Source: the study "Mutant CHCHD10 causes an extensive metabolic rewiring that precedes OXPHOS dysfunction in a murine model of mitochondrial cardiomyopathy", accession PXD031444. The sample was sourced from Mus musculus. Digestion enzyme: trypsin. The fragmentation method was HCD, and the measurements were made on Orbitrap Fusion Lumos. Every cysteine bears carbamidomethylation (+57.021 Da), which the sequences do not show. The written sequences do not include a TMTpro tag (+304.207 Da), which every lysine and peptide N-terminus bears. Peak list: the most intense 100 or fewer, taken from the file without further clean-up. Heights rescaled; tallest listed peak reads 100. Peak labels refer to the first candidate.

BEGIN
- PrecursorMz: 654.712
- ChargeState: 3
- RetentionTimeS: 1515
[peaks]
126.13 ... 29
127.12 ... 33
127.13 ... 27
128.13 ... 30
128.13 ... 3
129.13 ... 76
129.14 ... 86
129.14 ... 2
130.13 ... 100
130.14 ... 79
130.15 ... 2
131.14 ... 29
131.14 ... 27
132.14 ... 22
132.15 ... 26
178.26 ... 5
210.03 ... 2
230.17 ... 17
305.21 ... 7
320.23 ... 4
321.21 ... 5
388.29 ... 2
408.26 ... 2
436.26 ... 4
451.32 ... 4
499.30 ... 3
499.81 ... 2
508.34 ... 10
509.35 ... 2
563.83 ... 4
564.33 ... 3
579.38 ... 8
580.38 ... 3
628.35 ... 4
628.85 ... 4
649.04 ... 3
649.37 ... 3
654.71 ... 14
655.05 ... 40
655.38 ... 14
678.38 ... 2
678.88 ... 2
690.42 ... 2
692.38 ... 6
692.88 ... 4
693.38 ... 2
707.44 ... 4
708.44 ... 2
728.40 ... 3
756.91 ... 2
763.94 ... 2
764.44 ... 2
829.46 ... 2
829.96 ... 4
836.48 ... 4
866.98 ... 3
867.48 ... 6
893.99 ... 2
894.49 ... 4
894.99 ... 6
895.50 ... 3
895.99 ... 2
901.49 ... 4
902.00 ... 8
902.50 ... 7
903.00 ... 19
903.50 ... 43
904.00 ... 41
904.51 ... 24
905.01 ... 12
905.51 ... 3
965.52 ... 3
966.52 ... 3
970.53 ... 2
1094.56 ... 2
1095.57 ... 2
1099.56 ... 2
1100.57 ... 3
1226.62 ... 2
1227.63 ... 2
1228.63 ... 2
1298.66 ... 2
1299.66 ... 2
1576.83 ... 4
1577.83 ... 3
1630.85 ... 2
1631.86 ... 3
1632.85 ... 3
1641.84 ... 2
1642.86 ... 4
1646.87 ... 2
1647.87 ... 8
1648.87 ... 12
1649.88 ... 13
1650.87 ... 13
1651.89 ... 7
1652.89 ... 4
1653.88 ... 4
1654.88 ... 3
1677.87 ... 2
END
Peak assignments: [(126.13, "reporter ion"), (127.12, "reporter ion"), (127.13, "reporter ion"), (128.13, "reporter ion"), (128.13, "reporter ion"), (129.13, "reporter ion"), (129.14, "reporter ion"), (129.14, "reporter ion"), (130.13, "reporter ion"), (130.14, "reporter ion"), (130.15, "reporter ion"), (131.14, "reporter ion"), (131.14, "reporter ion"), (132.14, "reporter ion"), (132.15, "reporter ion"), (305.21, "intact tag"), (408.26, "a1"), (436.26, "b1"), (451.32, "y1"), (499.30, "b3^2+"), (499.81, "b3^2+ isotope"), (508.34, "y2"), (509.35, "y2 isotope"), (563.83, "b4^2+"), (564.33, "b4^2+ isotope"), (579.38, "y3"), (580.38, "y3 isotope"), (628.35, "b5^2+"), (628.85, "b5^2+ isotope"), (649.04, "precursor-17^3+"), (649.37, "precursor-17^3+ isotope"), (654.71, "precursor^3+"), (690.42, "y4-17"), (692.38, "b6^2+"), (692.88, "b6^2+ isotope"), (693.38, "b6^2+ 2nd isotope"), (707.44, "y4"), (708.44, "y4 isotope"), (763.94, "y8^2+"), (764.44, "y8^2+ isotope"), (836.48, "y5"), (965.52, "y6"), (966.52, "y6 isotope"), (1094.56, "y7"), (1095.57, "y7 isotope")]
Best match: MKEEEQAGK, 0.99
Chemical formula: C66[13C]21H147N15[15N]6O26S
Matched intensity: 63%
Bond coverage: 8 of 8
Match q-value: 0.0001
From protein: RWD domain-containing protein 1 (Rwdd1, Q9CQK7)
Location: 170-178
Organism: Mus musculus